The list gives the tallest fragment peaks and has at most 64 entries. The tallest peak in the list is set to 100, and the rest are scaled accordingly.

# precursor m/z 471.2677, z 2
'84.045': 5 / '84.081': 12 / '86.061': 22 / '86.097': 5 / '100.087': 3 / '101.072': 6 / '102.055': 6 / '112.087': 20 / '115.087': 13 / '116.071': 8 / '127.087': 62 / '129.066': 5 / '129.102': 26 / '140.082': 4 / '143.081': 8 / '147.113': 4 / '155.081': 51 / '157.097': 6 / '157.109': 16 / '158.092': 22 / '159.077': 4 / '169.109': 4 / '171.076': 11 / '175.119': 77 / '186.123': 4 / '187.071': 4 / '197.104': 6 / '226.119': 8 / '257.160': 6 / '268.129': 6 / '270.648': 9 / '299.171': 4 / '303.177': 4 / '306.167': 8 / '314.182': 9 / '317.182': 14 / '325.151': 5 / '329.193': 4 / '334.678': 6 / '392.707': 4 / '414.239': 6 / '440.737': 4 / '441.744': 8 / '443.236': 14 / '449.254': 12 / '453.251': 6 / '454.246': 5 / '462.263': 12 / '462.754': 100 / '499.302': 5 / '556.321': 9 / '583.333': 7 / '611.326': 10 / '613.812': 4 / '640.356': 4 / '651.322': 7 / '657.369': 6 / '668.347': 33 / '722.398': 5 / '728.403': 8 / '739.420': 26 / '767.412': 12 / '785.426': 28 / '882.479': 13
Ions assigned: 175.119 = y(1), 499.302 = y(5), 556.321 = y(6), 657.369 = y(7), 728.403 = y(8), 785.426 = y(9), 443.236 = b(5), 270.648 = b(6)++, 611.326 = b(7), 306.167 = b(7)++, 668.347 = b(8), 334.678 = b(8)++, 767.412 = b(9), 157.109 = y(1)-H2O, 158.092 = y(1)-NH3, 257.160 = y(2)-NH3, 314.182 = y(3)-NH3, 197.104 = b(2)-NH3, 651.322 = b(8)-NH3, 583.333 = a(7), 640.356 = a(8), 739.420 = a(9), 462.263 = prec-H2O++, 462.754 = prec-NH3++, 101.072 = int GA-CO, 127.087 = int GP-CO, 129.066 = int GA, 129.102 = int GV-CO, 155.081 = int GP, 157.097 = int GV, 159.077 = int TG, 226.119 = int GPA, 112.087 = Imm-R-NH3
Suggested sequence: RGATGPAGVR [99%]
Modified residues: none
Error: +0.6 ppm
Backbone bonds with an ion: 9 of 9
Protein match: Collagen alpha-2(I) chain (COL1A2, P02465)
Protein positions: 421-430
Neutral mass: 940.521 Da

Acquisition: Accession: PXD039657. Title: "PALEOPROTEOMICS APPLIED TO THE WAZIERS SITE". Experimental condition: material: ancient bone (Pleistocene); extract: eFASP tryptic digest. Protein digestion was performed with trypsin. These spectra were measured on Q Exactive Plus.